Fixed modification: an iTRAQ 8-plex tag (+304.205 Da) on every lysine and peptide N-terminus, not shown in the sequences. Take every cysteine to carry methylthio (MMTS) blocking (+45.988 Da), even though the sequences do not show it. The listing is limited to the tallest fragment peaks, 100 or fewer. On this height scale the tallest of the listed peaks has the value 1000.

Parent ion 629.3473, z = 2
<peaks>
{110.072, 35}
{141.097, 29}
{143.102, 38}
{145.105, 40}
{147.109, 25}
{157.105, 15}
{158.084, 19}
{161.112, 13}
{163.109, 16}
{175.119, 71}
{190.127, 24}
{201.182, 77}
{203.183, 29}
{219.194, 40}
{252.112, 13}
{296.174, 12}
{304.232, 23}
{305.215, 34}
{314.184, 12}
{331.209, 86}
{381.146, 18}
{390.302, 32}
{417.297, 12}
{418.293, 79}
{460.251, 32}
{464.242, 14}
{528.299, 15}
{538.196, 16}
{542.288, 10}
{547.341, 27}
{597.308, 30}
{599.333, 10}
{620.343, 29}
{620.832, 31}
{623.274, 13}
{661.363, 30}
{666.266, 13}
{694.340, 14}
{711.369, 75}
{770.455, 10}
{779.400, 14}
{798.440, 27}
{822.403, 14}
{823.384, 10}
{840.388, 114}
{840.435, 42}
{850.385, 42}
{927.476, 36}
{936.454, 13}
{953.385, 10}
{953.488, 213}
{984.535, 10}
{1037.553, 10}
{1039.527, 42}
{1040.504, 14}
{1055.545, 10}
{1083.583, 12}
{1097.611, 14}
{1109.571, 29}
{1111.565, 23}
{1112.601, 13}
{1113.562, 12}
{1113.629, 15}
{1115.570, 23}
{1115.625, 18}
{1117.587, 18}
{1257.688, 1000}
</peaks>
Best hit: IENHEGVR (0.99)
Modified residues: only the fixed ones
Theoretical neutral mass: 1256.6780 Da
Mass error: +1.6 ppm
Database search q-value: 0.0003
Protein: Pyruvate kinase PKM (PKM, P14618)
Organism: Homo sapiens
Fragment assignments: immonium H (110.072), y1+ (175.119), y3-NH3+ (314.184), y3+ (331.209), a1+ (390.302), b1+ (418.293), y4+ (460.251), b5++ (464.242), b7++ (542.288), b2+ (547.341), y5+ (597.308), parent-H2O++ (620.343), parent-NH3++ (620.832), y6-NH3+ (694.340), b4+ (798.440), y7-NH3+ (823.384), y7+ (840.388), b5+ (927.476), b7+ (1083.583), parent+ (1257.688)

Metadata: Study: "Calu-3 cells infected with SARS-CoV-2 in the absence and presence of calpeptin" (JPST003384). Material from Homo sapiens was analysed. Proteolytic enzyme: trypsin. MS used: TripleTOF 5600.